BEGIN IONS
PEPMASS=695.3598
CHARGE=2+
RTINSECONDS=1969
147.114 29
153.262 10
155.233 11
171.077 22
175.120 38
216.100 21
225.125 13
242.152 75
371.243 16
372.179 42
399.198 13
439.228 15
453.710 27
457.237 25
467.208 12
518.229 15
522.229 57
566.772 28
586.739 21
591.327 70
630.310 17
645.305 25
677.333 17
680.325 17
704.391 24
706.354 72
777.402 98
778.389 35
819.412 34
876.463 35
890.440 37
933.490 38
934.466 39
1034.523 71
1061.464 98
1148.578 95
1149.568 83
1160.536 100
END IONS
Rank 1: LQNTGVADGYPVR [0.99]
Molecular formula: C60H96N18O20 | Bond coverage: 9 of 12 | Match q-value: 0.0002 | Protein: Palladin (PALLD, Q8WX93) | Position in protein: 1240-1252 | Organism: Homo sapiens
Assignments:
| m/z | ion |
|---|---|
| 777.402 | y7 |
| 1148.578 | y11 |
| 242.152 | b2 |
| 706.354 | y6 |
| 1034.523 | y10 |
| 591.327 | y5 |
| 933.490 | y9 |
| 175.120 | y1 |
| 876.463 | y8 |
| 457.237 | b4 |
| 216.100 | NT internal |
| 630.310 | y12-17^2+ |
| 371.243 | y3 |
| 439.228 | b4-18 |
| 225.125 | b2-17 |

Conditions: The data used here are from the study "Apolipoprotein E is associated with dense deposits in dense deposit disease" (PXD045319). Organism of origin: Homo sapiens. The sample: material: laser-microdissected glomeruli (FFPE kidney biopsy); clinical group: C3 glomerulonephritis. The sample was digested using trypsin.